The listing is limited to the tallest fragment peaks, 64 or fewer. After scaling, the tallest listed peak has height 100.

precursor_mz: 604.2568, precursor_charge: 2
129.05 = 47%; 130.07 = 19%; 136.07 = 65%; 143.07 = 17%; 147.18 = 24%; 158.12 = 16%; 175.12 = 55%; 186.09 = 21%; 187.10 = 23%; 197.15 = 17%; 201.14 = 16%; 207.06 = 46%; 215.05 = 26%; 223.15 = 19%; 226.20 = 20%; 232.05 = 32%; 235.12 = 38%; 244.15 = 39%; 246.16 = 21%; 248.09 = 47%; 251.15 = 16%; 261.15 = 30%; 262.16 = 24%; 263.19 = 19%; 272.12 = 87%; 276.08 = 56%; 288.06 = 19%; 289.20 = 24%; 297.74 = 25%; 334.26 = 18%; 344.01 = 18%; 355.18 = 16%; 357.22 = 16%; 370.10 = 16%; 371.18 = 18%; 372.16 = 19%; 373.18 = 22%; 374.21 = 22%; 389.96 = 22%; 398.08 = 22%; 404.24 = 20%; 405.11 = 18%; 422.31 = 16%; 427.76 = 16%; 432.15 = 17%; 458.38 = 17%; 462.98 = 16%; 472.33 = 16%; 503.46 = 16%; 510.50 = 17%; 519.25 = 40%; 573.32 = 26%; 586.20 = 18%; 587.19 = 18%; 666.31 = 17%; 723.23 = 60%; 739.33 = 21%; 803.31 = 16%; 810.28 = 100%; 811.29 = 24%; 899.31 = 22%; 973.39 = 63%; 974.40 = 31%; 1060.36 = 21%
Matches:
1. M(ox)SYSGFSAEGR (very strong)
Modifications: oxidation on M1
Matched intensity: 38%
Residues whose order the peaks leave open: A8-E9
Assignments:
mz,ion
175.12,y1 +R
232.05,y2 +G
432.15,y4 +AE
519.25,y5 +S
666.31,y6 +F
723.23,y7 +G
810.28,y8 +S
973.39,y9 +Y
1060.36,y10 +S
235.12,b2 +M(ox)S
398.08,b3 +Y
215.05,y2-NH3
207.06,a2
370.10,a3
136.07,immonium Y
811.29,y8 iso1
974.40,y9 iso1

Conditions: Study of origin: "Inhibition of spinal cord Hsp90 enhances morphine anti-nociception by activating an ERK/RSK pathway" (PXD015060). Sample species: Mus musculus. Acquisition instrument: Orbitrap Fusion Lumos. MS2 resolution: low (0.5 m/z tolerance).